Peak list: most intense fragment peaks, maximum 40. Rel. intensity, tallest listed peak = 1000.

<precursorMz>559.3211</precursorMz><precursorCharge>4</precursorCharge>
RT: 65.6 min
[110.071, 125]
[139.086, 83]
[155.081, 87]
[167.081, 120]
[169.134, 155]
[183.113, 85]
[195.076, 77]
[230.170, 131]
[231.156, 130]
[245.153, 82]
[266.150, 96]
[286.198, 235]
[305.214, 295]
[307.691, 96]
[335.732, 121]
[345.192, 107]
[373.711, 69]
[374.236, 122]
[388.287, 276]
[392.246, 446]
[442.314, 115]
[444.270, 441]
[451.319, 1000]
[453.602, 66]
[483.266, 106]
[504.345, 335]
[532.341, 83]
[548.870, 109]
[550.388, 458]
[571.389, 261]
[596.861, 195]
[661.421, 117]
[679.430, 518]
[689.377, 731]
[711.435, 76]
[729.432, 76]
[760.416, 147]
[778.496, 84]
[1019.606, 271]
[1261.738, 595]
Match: [TMTpro]-SPAEAK[TMTpro]S[Phospho]PVEVK[TMTpro]
How sure: 99%
Mods: a TMTpro tag on the N-terminus, a TMTpro tag on K6, phosphorylation on S7 and a TMTpro tag on K12; Precursor mass error: +0.5 ppm; Explained intensity: 58%; Backbone bonds with an ion: 8 of 11; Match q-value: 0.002; Precursor neutral mass: 2233.255 Da; Residues whose order the peaks leave open: P2-E4, S7-P8
Matched peaks:
y1 451.319
b4 689.377
b7-H3PO4 1261.738
y3 679.430
y2 550.388
b1 392.246
internal AK[TMTpro] 504.345
intact tag 305.214
b6 2+ 596.861
b5 760.416
y3-H2O 661.421
y4 778.496
a3 532.341
b9-H3PO4 2+ 729.432

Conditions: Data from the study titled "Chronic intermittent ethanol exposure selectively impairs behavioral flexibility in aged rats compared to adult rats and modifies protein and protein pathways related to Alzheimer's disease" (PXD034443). Species sampled: Rattus norvegicus. Sample details: material: hippocampus; time: young adult (8 weeks old at start); extract: phosphopeptide enrichment; tmt mix: ethanol gavage and water gavage rats; fraction: 3. Proteins were digested with trypsin. Acquired on Q Exactive HF.